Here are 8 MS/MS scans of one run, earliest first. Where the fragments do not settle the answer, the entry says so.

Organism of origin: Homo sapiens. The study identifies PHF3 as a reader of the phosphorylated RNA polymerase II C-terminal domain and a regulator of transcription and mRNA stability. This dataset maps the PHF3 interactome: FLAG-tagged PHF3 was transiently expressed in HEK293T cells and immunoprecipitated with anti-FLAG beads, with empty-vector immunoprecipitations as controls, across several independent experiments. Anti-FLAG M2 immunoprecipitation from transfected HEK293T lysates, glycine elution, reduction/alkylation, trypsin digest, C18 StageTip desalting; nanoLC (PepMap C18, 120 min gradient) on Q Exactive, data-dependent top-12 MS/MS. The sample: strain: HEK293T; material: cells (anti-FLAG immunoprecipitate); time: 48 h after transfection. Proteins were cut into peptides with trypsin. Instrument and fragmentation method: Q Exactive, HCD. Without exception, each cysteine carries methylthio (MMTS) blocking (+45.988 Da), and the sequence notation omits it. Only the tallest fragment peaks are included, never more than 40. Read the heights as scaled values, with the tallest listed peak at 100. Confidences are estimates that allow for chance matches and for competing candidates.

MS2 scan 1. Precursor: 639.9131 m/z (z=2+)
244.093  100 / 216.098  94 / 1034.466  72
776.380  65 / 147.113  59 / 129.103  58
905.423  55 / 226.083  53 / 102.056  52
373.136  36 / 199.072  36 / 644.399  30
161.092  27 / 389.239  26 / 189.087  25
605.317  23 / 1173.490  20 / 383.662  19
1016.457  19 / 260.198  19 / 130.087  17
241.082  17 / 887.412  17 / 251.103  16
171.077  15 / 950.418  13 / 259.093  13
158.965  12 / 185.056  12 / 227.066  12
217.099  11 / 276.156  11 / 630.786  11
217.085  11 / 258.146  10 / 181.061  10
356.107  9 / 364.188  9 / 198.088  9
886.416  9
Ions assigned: no ion series assigned
Peptide candidates: no reliable match
Precursor neutral mass: 1277.812 Da

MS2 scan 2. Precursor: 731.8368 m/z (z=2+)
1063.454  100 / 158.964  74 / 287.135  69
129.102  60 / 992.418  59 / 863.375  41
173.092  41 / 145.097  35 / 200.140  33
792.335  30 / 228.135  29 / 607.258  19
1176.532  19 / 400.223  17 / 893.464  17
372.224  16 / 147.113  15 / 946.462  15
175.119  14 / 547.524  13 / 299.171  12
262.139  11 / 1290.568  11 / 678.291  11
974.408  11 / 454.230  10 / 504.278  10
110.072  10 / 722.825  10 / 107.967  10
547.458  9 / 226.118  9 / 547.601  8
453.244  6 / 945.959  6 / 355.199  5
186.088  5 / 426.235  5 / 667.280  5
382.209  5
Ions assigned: 147.113 y1 +K | 262.139 y2 +D | 607.258 y5 +SEE | 678.291 y6 +A | 792.335 y7 +N | 863.375 y8 +A | 992.418 y9 +E | 1063.454 y10 +A | 1176.532 y11 +L | 173.092 b2 +TA | 287.135 b3 +N | 400.223 b4 +L | 129.102 y1-H2O | 974.408 y9-H2O | 382.209 b4-H2O | 453.244 b5-H2O | 454.230 b5-NH3 | 145.097 a2 | 372.224 a4 | 722.825 prec-H2O++ | 186.088 int AN | 200.140 int NL-CO | 228.135 int NL | 299.171 int ANL
Peptide candidates:
1) TANLAEANASEEDK | secure
Precursor mass error: +0.5 ppm; From protein: E3 ubiquitin-protein ligase RBBP6 (RBBP6, Q7Z6E9); Precursor neutral mass: 1461.659 Da; Order not shown by the fragments: T1-A2, S10-E12

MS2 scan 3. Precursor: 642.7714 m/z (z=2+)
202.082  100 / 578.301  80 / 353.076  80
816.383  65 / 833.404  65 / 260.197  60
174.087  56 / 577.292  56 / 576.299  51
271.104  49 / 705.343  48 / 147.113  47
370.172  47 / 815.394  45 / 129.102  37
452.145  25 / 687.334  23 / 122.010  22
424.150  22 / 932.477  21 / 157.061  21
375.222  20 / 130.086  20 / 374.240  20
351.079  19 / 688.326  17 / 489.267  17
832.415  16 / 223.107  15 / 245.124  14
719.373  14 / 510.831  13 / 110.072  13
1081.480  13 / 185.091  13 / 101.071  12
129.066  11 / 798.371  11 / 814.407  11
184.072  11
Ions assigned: no ion series assigned
Peptide candidates: unknown
Precursor neutral mass: 1283.528 Da
Some peaks fit a peptide that may have been co-isolated: NSCVQQSDNLK, 2+, precursor 641.28. Ions: 147.113 y1 | 202.082 b2 | 260.197 y2 | 351.079 b3 | 374.240 y3 | 489.267 y4 | 576.299 y5 | 832.415 y7

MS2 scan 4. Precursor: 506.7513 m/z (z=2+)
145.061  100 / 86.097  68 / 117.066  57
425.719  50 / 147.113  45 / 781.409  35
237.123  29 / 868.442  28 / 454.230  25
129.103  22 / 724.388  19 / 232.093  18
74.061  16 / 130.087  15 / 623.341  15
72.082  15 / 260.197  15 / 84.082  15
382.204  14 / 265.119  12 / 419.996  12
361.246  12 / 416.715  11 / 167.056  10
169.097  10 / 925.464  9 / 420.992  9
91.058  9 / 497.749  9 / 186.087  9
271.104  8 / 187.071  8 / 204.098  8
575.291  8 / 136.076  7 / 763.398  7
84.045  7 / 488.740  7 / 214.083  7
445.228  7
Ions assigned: no ion series assigned
Peptide candidates: no peptide assigned
Precursor neutral mass: 1011.488 Da

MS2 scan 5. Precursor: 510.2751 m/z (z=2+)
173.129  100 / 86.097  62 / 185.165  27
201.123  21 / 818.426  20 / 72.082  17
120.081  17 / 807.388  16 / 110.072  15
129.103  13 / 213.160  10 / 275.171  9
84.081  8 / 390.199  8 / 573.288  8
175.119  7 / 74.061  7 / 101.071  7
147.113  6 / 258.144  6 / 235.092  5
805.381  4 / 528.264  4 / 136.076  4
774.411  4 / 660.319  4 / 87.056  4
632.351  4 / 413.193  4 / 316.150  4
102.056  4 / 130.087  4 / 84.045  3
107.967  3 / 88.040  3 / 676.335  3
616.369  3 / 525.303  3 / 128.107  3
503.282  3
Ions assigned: 147.113 y1 +K | 275.171 y2 +Q | 390.199 y3 +D | 503.282 y4 +I | 616.369 y5 +L | 818.426 y7 +SD | 201.123 b2 +TV | 129.103 y1-H2O | 130.087 y1-NH3 | 258.144 y2-NH3 | 74.061 a1 | 173.129 a2 | 316.150 int SDL | 72.082 immonium V | 84.045 immonium Q-NH3 | 84.081 immonium K-NH3 | 86.097 immonium L/I | 88.040 immonium D | 101.071 immonium Q
Peptide candidates:
1) TVSDLIDQK selected as M+1 | probable
Precursor neutral mass: 1018.536 Da (M+1 peak); Order not shown by the fragments: T1-V2, S3-D4

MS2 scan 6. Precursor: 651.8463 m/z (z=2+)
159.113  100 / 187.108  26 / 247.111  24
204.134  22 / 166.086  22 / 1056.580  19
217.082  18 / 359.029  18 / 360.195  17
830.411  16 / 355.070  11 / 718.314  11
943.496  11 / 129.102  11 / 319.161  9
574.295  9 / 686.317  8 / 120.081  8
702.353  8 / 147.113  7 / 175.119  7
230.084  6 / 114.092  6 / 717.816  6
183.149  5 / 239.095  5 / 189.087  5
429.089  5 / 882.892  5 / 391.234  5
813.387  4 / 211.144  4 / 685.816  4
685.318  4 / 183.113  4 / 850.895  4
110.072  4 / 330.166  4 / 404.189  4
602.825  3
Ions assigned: 175.119 y1 +R | 404.189 y3 +ND | 574.295 y5 +GL | 702.353 y6 +Q | 830.411 y7 +Q | 943.496 y8 +L | 1056.580 y9 +L | 247.111 b2 +VM(ox) | 360.195 b3 +L | 813.387 y7-NH3 | 183.113 b2-CH4SO
Peptide candidates:
1) VM(ox)LLQQGLNDR | secure
Precursor mass error: +1.4 ppm; From protein: Condensin complex subunit 3 (NCAPG, Q9BPX3); Precursor neutral mass: 1301.678 Da; Order not shown by the fragments: V1-M2, G7-L8, N9-D10

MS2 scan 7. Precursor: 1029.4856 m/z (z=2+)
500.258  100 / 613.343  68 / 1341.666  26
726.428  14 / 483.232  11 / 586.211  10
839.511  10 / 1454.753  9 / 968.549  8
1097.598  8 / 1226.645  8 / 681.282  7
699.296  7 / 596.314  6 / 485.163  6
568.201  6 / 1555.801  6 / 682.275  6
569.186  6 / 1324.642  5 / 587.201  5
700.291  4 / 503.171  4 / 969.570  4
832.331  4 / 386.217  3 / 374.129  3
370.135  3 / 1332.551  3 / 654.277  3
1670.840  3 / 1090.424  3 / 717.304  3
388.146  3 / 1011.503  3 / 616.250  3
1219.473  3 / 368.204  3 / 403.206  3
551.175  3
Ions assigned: no ion series assigned
Peptide candidates: none found
Precursor neutral mass: 2056.957 Da

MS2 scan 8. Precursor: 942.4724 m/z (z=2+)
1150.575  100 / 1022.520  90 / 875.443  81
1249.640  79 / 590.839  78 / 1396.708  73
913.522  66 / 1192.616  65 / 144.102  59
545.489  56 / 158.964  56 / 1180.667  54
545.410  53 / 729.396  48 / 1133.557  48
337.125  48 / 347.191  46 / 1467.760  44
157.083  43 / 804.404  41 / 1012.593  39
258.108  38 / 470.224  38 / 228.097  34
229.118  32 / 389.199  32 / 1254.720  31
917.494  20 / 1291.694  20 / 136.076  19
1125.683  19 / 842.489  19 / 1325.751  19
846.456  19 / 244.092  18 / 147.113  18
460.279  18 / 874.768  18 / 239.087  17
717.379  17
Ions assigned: 729.396 y7 | 842.489 y8 +L | 913.522 y9 +A | 1012.593 y10 +V | 1125.683 y11 +L | 1254.720 y12 +E | 1325.751 y13 +A | 244.092 b2 +NE
Peptide candidates:
1) NEEDAAELVALAQAVNAR | probable
Precursor mass error: -4.4 ppm; From protein: Ubiquitin-like modifier-activating enzyme 1 (UBA1, P22314); Precursor neutral mass: 1882.930 Da; Order not shown by the fragments: N1-E2, E3-A5, A12-R18